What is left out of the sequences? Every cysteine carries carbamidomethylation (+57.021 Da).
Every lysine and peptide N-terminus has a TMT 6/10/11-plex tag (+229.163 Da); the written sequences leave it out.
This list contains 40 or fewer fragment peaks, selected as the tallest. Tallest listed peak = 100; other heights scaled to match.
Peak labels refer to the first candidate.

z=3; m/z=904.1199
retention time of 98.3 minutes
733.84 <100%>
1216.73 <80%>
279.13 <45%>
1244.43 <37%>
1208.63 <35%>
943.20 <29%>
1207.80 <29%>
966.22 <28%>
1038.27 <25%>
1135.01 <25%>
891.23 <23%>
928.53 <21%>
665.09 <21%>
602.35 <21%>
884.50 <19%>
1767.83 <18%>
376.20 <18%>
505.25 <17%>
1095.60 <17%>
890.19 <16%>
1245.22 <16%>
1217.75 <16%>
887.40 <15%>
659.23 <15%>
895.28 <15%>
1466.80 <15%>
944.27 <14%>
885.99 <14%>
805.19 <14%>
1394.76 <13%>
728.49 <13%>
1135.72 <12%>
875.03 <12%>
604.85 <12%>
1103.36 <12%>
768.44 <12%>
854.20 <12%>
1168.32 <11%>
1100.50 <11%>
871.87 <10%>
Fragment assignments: 279.13 -> y2 +PY, 943.20 -> y7, 1244.43 -> y10 +PGF, 728.49 -> b5, 891.23 -> b6 +Y, 1038.27 -> b7 +F, 1095.60 -> b8 +G, 1208.63 -> b9 +L, 1466.80 -> b12 +GNS, 733.84 -> b12 2+, 1767.83 -> b15 +PGF, 884.50 -> b15 2+, 1135.01 -> b19 2+, 1216.73 -> b20 2+ +Y, 1207.80 -> b20-H2O 2+, 604.85 -> b9 2+ or y4, 944.27 -> y7 13C
Possible peptides:
1. VGNVEYFGLGNSPGFPLQYYPY | 90%
Molecular formula: C128[13C]4H181N26[15N]O35; Theoretical neutral mass: 2709.3318 Da; Bond coverage: 9 of 21; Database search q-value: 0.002; Termini: one end was not made by the enzyme; Residues the ladder does not order: V1-E5, G10-S12, P13-F15, P16-Y19, P21-Y22

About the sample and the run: Taxonomy: Homo sapiens. The study maps proteins near the angiotensin II type 1 receptor (AT1R) after stimulation with six ligands of different bias (full agonist, partial agonist, G protein-biased and beta-arrestin-biased agonists) at 90 s, 10 min and 60 min, using APEX peroxidase proximity labeling in receptor-overexpressing cells. Biotinylated proteins were enriched and quantified by multiplexed TMT proteomics, with four independent experiments per time point. Sample details: material: cells (streptavidin-enriched proximity-labeled proteins); genotype: doxycycline-inducible AT1R-APEX overexpression; extract: biotin-streptavidin enrichment; method: TMT multiplexed labeling, Orbitrap. Peptides were produced with trypsin as the protease. Fragmented using CID. Fragment masses are of low resolution, good to about 0.5 m/z.